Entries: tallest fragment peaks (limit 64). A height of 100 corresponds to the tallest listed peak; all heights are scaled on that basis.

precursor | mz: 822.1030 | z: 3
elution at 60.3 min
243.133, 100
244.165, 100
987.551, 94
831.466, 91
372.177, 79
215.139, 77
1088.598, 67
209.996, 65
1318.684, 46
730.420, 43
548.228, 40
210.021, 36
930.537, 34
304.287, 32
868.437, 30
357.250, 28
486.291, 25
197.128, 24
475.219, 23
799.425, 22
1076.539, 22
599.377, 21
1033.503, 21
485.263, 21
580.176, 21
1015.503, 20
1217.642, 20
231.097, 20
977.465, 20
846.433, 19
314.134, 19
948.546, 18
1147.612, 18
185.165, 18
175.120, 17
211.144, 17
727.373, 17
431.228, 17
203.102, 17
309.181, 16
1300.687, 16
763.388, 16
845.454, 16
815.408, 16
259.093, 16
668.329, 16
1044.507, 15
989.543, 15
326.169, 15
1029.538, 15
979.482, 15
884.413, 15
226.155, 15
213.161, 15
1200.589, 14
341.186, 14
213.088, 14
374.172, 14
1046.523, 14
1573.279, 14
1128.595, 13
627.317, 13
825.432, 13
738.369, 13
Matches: {"IEELGGSISFLTETGVTMIELPK": "very strong, 99%"}
Formula: C110H182N24O37S
Monoisotopic mass: 2463.2818 Da
Precursor mass error: +2.2 ppm
Cleavages seen: 16 of 22
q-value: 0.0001
Residues the ladder does not order: I1-E2, G5-I8, S9-F10, P22-K23
Identified fragments:
243.133, 100 (b2)
244.165, 100 (y2)
987.551, 94 (y9)
831.466, 91 (y7)
372.177, 79 (b3)
215.139, 77 (a2)
1088.598, 67 (y10)
209.996, 65 (n/a)
1318.684, 46 (y12)
730.420, 43 (y6)
548.228, 40 (n/a)
210.021, 36 (n/a)
930.537, 34 (y8)
304.287, 32 (n/a)
868.437, 30 (b9-H2O)
357.250, 28 (y3)
486.291, 25 (y4)
197.128, 24 (n/a)
475.219, 23 (int TMIE)
799.425, 22 (b8)
1076.539, 22 (n/a)
599.377, 21 (y5)
1033.503, 21 (b10)
485.263, 21 (b4)
580.176, 21 (n/a)
1015.503, 20 (b10-H2O)
1217.642, 20 (y11)
231.097, 20 (int TE)
977.465, 20 (n/a)
846.433, 19 (n/a)
314.134, 19 (n/a)
948.546, 18 (n/a)
1147.612, 18 (n/a)
185.165, 18 (n/a)
175.120, 17 (n/a)
211.144, 17 (int LP)
727.373, 17 (n/a)
431.228, 17 (n/a)
203.102, 17 (int TE-CO)
309.181, 16 (n/a)
1300.687, 16 (y12-H2O)
763.388, 16 (n/a)
845.454, 16 (n/a)
815.408, 16 (n/a)
259.093, 16 (int EE)
668.329, 16 (b7-H2O)
1044.507, 15 (n/a)
989.543, 15 (n/a)
326.169, 15 (n/a)
1029.538, 15 (n/a)
979.482, 15 (n/a)
884.413, 15 (n/a)
226.155, 15 (y2-H2O)
213.161, 15 (n/a)
1200.589, 14 (n/a)
341.186, 14 (n/a)
213.088, 14 (int TE-H2O)
374.172, 14 (int MIE)
1046.523, 14 (n/a)
1573.279, 14 (n/a)
1128.595, 13 (b11-H2O)
627.317, 13 (n/a)
825.432, 13 (n/a)
738.369, 13 (n/a)

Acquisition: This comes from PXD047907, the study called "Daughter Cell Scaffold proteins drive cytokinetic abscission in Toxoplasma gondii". The sample material stems from Toxoplasma gondii GT1. Sample conditions: material: tachyzoites. Proteins were digested with trypsin. The mass spectrometer was Q Exactive.